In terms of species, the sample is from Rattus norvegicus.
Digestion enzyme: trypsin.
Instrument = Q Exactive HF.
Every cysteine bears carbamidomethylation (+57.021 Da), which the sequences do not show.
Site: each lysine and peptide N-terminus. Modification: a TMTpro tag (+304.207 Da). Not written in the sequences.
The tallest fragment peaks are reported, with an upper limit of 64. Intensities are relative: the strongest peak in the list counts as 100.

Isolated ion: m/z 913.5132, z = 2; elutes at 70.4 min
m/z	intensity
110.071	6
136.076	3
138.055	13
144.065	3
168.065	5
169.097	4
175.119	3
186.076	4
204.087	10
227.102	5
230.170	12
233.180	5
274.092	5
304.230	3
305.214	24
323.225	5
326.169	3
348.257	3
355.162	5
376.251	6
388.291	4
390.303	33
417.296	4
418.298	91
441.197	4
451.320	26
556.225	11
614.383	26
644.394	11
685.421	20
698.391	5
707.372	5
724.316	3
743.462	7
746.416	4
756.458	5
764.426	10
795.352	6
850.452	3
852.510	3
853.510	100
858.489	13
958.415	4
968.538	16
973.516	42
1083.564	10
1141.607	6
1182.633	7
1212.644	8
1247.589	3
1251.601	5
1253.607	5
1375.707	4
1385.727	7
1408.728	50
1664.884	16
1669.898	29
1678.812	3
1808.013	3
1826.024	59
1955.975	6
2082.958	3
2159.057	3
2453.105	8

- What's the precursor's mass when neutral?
  A neutral mass of 1825.012 Da follows from (m/z − 1.00728) × 2.

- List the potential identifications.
  LPEVDDPAAYK
Confidence: firm, 99%

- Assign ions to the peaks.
  imm(Y) 136.076, int. PA 169.097, int. PE 227.102, cleaved tag 305.214, int. PEV 326.169, int. DPAA 355.162, a1 390.303, b1 418.298, int. PEVD 441.197, y1 451.320, int. PEVDD 556.225, y2 614.383, b3 644.394, y3 685.421, b4 743.462, y4 756.458, y5 853.510, b5 858.489, y6 968.538, b6 973.516, y7 1083.564, b8 1141.607, y8 1182.633, b9 1212.644, b10 1375.707, y10 1408.728, prec 1826.024